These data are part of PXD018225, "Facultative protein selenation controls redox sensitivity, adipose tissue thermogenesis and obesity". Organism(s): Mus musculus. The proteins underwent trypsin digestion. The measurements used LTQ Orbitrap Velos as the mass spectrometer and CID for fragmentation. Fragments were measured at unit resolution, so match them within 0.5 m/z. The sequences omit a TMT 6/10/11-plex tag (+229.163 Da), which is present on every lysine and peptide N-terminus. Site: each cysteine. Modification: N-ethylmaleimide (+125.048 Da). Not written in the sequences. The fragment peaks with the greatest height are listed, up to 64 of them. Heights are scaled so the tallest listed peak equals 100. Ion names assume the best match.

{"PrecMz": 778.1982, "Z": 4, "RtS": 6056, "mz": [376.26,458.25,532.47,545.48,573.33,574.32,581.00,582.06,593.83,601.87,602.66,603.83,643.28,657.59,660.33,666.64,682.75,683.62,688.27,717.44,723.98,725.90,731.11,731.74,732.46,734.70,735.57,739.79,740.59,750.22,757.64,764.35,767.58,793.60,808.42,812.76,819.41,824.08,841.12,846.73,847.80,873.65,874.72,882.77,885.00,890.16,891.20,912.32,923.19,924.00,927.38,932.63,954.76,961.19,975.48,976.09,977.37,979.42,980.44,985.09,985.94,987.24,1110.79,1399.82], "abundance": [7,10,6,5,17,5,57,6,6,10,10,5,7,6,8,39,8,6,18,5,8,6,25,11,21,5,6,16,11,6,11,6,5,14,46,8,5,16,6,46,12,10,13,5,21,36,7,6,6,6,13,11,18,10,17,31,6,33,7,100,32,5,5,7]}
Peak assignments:
ion	m/z
y1	376.26
y6^2+	601.87
y7^2+	666.64
y11^2+	873.65
y13^2+	975.48
y15^3+	808.42
y16^3+	846.73
y17^3+	885.00
b2	458.25
b3	573.33
b4	688.27
b6^2+	581.00
b8^2+	682.75
b12^2+	890.16
b13^2+	954.76
b15^3+	793.60
b16^3+	812.76
b17^3+	874.72
a4	660.33
y4 or b9^2+	732.46
b3 isotope	574.32
Rank 1: IDDDKDGFVTVDELKGWIK
Est. probability: 99%
Mods: only the fixed ones | Molecular formula: C131[13C]16H233N27[15N]4O41 | Calculated monoisotopic mass: 3108.7518 Da | Mass error: +3.8 ppm | Matched intensity: 46% | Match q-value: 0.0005 | Neutral mass: 3108.764 Da